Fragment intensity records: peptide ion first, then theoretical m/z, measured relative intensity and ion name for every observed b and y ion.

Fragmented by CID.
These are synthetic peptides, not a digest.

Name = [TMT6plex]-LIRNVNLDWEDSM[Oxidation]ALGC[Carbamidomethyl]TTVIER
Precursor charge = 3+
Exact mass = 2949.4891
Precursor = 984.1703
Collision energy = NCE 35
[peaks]
	343.254 (3) [b1]
	417.246 (6) [y3]
	456.338 (3) [b2]
	470.301 (6) [b6++]
	516.314 (3) [y4]
	524.776 (3) [y9++]
	526.843 (6) [b7++]
	560.295 (3) [y10++]
	584.356 (77) [b8++]
	617.362 (6) [y5]
	633.813 (3) [y11++]
	677.329 (3) [y12++]
	718.409 (16) [y6]
	734.842 (3) [y13++]
	741.917 (29) [b10++]
	799.430 (100) [b11++]
	825.551 (10) [b5]
	842.946 (23) [b12++]
	878.440 (16) [y7]
	892.403 (6) [y15++]
	916.464 (39) [b13++]
	935.461 (68) [y8]
	939.594 (19) [b6]
	951.983 (87) [b14++]
	1006.459 (3) [y17++]
	1008.525 (19) [b15++]
	1037.035 (6) [b16++]
	1048.546 (29) [y9]
	1052.678 (6) [b7]
	1063.480 (3) [y18++]
	1117.051 (3) [b17++]
	1119.583 (26) [y10]
	1167.705 (23) [b8]
	1218.099 (3) [b19++]
	1248.086 (3) [y21++]
	1266.618 (3) [y11]
	1267.633 (13) [b20++]
	1324.175 (6) [b21++]
	1353.784 (26) [b9]
	1388.696 (19) [b22++]
	1468.677 (10) [y13]
	1482.827 (6) [b10]
	1597.720 (6) [y14]
	1783.799 (10) [y15]

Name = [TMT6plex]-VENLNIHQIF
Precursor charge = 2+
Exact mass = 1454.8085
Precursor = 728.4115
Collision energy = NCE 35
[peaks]
	407.229 (1) [y3]
	525.301 (11) [b7++]
	544.288 (5) [y4]
	572.324 (1) [b3]
	589.330 (100) [b8++]
	645.872 (77) [b9++]
	685.408 (3) [b4]
	799.451 (5) [b5]
	884.499 (1) [y7]
	912.535 (18) [b6]
	1049.594 (11) [b7]

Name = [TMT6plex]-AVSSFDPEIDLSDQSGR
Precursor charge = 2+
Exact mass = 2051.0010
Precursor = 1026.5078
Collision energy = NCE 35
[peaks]
	301.207 (2) [b1]
	400.276 (5) [b2]
	447.231 (8) [y4]
	487.308 (3) [b3]
	574.340 (3) [b4]
	649.290 (1) [y6]
	721.408 (4) [b5]
	762.374 (23) [y7]
	836.435 (100) [b6]
	877.401 (4) [y8]
	990.485 (5) [y9]
	1062.531 (4) [b8]
	1175.615 (3) [b9]
	1216.580 (89) [y11]
	1290.641 (13) [b10]
	1331.607 (4) [y12]
	1403.726 (1) [b11]
	1478.676 (2) [y13]
	1565.708 (2) [y14]
	1605.785 (6) [b13]
	1652.740 (5) [y15]
	1751.808 (2) [y16]

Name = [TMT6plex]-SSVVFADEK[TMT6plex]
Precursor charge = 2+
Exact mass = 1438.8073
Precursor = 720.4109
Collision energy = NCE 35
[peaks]
	317.202 (8) [b1]
	376.276 (25) [y1]
	404.234 (19) [b2]
	503.303 (45) [b3]
	505.318 (100) [y2]
	602.371 (49) [b4]
	620.345 (17) [y3]
	691.382 (28) [y4]
	749.440 (22) [b5]
	820.477 (15) [b6]
	838.451 (51) [y5]
	935.504 (93) [b7]
	937.519 (38) [y6]
	1036.588 (10) [y7]
	1064.546 (14) [b8]
	1123.620 (12) [y8]

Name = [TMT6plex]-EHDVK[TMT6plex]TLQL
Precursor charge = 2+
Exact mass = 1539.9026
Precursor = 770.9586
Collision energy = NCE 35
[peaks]
	359.213 (13) [b1]
	496.272 (7) [b2]
	534.316 (16) [b5++]
	584.840 (9) [b6++]
	591.856 (5) [y8++]
	611.299 (67) [b3]
	641.382 (50) [b7++]
	705.411 (100) [b8++]
	710.367 (7) [b4]
	831.550 (11) [y5]
	930.619 (51) [y6]
	1045.646 (10) [y7]
	1067.625 (1) [b5]
	1182.704 (13) [y8]
	1281.757 (1) [b7]

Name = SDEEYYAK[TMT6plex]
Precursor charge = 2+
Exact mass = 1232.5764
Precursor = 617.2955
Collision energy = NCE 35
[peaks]
	203.066 (4) [b2]
	332.109 (7) [b3]
	376.276 (80) [y1]
	447.313 (100) [y2]
	451.745 (3) [y5++]
	461.151 (21) [b4]
	516.266 (10) [y6++]
	573.779 (27) [y7++]
	610.376 (72) [y3]
	624.215 (7) [b5]
	773.440 (25) [y4]
	787.278 (58) [b6]
	858.315 (44) [b7]
	902.482 (5) [y5]
	1031.525 (2) [y6]

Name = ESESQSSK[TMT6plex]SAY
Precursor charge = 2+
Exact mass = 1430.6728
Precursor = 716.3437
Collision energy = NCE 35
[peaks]
	217.082 (2) [b2]
	253.118 (3) [y2]
	340.150 (10) [y3]
	346.124 (3) [b3]
	433.157 (3) [b4]
	436.240 (1) [y6++]
	500.269 (5) [y7++]
	543.785 (19) [y8++]
	546.772 (13) [b8++]
	561.215 (12) [b5]
	590.288 (29) [b9++]
	608.306 (53) [y9++]
	625.807 (100) [b10++]
	648.247 (4) [b6]
	651.822 (7) [y10++]
	697.408 (15) [y4]
	735.279 (2) [b7]
	784.440 (23) [y5]
	871.472 (44) [y6]
	999.531 (8) [y7]
	1086.563 (9) [y8]
	1092.537 (23) [b8]
	1179.569 (3) [b9]

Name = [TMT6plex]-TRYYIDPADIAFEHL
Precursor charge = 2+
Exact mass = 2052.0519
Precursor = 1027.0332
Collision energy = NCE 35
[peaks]
	398.203 (2) [y3]
	487.319 (2) [b2]
	545.272 (4) [y4]
	564.272 (2) [y10++]
	569.808 (1) [b7++]
	616.309 (5) [y5]
	650.382 (1) [b3]
	662.840 (8) [b9++]
	702.346 (2) [y12++]
	719.382 (3) [b10++]
	729.393 (14) [y6]
	754.901 (7) [b11++]
	783.877 (2) [y13++]
	813.446 (2) [b4]
	828.435 (7) [b12++]
	844.420 (3) [y7]
	861.928 (3) [y14++]
	892.956 (27) [b13++]
	915.457 (2) [y8]
	926.530 (10) [b5]
	961.486 (31) [b14++]
	1012.510 (44) [y9]
	1041.557 (100) [b6]
	1127.537 (3) [y10]
	1209.646 (2) [b8]
	1324.673 (25) [b9]
	1437.758 (5) [b10]
	1508.795 (5) [b11]
	1655.863 (4) [b12]
	1784.906 (9) [b13]

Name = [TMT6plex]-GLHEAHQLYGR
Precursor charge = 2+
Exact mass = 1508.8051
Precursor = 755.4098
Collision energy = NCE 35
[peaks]
	501.770 (40) [b7++]
	537.335 (20) [b3]
	558.312 (20) [b8++]
	666.377 (40) [b4]
	737.414 (100) [b5]
	773.405 (20) [y6]
	844.442 (60) [y7]
	973.485 (20) [y8]
	1110.544 (40) [y9]

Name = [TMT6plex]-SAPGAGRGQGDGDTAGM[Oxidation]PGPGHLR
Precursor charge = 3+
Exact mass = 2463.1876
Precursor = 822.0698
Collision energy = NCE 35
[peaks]
	388.239 (5) [b2]
	592.305 (100) [b11++]
	678.329 (50) [b13++]
	733.410 (10) [y7]
	764.371 (5) [b15++]
	1109.552 (20) [y11]
	1281.600 (20) [y13]

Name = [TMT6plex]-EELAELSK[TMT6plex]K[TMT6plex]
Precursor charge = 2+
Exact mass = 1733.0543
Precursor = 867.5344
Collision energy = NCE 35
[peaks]
	359.213 (24) [b1]
	376.276 (25) [y1]
	467.328 (13) [y4++]
	488.255 (63) [b2]
	531.850 (9) [y5++]
	567.368 (6) [y6++]
	601.339 (40) [b3]
	623.910 (25) [y7++]
	672.377 (54) [b4]
	679.900 (20) [b8++]
	688.432 (50) [y8++]
	733.534 (31) [y2]
	801.419 (100) [b5]
	820.566 (88) [y3]
	914.503 (53) [b6]
	933.650 (76) [y4]
	1001.535 (22) [b7]
	1062.692 (56) [y5]
	1133.729 (68) [y6]
	1246.813 (44) [y7]
	1358.793 (31) [b8]
	1375.856 (30) [y8]

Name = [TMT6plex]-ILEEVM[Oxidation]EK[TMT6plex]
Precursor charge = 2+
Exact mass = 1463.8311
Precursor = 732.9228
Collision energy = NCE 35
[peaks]
	343.254 (77) [b1]
	376.276 (84) [y1]
	440.736 (2) [y5++]
	456.338 (59) [b2]
	505.318 (46) [y2]
	561.799 (7) [y7++]
	585.381 (82) [b3]
	652.354 (34) [y3]
	714.424 (89) [b4]
	751.422 (42) [y4]
	813.492 (81) [b5]
	880.465 (53) [y5]
	960.527 (18) [b6]
	1009.507 (47) [y6]
	1089.570 (55) [b7]
	1122.591 (100) [y7]